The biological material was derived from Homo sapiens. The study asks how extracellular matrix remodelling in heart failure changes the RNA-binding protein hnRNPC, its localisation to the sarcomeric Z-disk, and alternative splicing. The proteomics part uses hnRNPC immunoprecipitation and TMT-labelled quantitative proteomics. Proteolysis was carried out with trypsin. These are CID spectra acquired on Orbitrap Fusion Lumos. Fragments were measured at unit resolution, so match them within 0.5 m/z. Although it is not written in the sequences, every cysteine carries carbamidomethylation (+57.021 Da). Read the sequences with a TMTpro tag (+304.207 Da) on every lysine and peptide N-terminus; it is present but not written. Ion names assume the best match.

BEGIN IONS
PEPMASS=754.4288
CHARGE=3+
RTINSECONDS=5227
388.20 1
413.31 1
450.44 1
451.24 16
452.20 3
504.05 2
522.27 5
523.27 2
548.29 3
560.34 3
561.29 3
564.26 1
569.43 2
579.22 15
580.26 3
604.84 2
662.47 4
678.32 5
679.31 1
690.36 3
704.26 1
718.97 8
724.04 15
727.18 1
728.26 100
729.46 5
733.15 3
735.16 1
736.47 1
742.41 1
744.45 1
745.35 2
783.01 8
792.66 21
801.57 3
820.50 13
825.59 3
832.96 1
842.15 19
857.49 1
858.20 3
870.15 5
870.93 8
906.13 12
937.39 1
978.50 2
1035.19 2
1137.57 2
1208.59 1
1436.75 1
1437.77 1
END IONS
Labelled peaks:
451.24  y(1)
522.27  y(2)
579.22  y(3)
678.32  y(4)
825.59  y(5)
858.20  y(13)^2
1137.57  b(7)
569.43  b(7)^2
1208.59  b(8)
662.47  b(9)^2
1436.75  b(10)
718.97  b(10)^2
792.66  b(11)^2
842.15  b(12)^2
870.93  b(13)^2
906.13  b(14)^2
560.34  b(7)-18^2
452.20  y(1) isotope
523.27  y(2) isotope
580.26  y(3) isotope
679.31  y(4) isotope
1437.77  b(10) isotope
Putative IDs:
#1 LEVYQSIADLM[+15.9949]VGAK | probable, 90%
Monoisotopic mass: 2260.2634 Da
Error: +0.5 ppm
Intensity explained: 43%
Backbone bonds with an ion: 9 of 14
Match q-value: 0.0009
Source protein: Myosin-binding protein C, cardiac-type (MYBPC3, Q14896)
Residues: 545-559
Species: Homo sapiens